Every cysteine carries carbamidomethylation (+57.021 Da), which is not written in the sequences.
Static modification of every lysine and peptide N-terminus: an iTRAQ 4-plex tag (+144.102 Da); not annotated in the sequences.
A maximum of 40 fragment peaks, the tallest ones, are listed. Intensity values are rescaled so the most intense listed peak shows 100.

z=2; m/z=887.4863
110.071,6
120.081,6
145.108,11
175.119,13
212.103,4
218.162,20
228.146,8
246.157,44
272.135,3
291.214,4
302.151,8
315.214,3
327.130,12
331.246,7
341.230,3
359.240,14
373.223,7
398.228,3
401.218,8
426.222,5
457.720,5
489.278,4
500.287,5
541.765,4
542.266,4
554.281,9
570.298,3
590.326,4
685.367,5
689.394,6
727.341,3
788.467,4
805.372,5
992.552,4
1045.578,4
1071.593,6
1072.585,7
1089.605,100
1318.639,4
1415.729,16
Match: TIPNDPGFVVTLSNR (99%)
Chemical formula: C76[13C]3H128N21[15N]O24 | Calculated monoisotopic mass: 1772.9543 Da | Error: +2.1 ppm | Cleavages seen: 9 of 14 | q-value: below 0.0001 | Protein's organism: Mus musculus | Measured neutral mass: 1772.958 Da | Order not fixed by the main ion series: P3-D5, G7-F8, L12-N14
Marked peaks:
175.119 → y1
489.278 → y4
590.326 → y5
689.394 → y6
788.467 → y7
992.552 → y9
1089.605 → y10
1415.729 → y13
246.157 → b1
359.240 → b2
685.367 → b5
272.135 → y2-NH3
1071.593 → y10-H2O
1072.585 → y10-NH3
341.230 → b2-H2O
218.162 → a1
331.246 → a2
212.103 → internal-PN
302.151 → internal-PGF
327.130 → internal-PND
401.218 → internal-PGFV
500.287 → internal-PGFVV
120.081 → imm(F)
145.108 → cleaved tag

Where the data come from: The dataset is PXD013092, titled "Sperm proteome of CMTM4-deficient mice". Sample organism: Mus musculus. Sample conditions: material: sperm; itraq mix: Cmtm4 knockout and wild type. Proteins were subjected to digestion with trypsin. The experiment used Q Exactive as its mass spectrometer.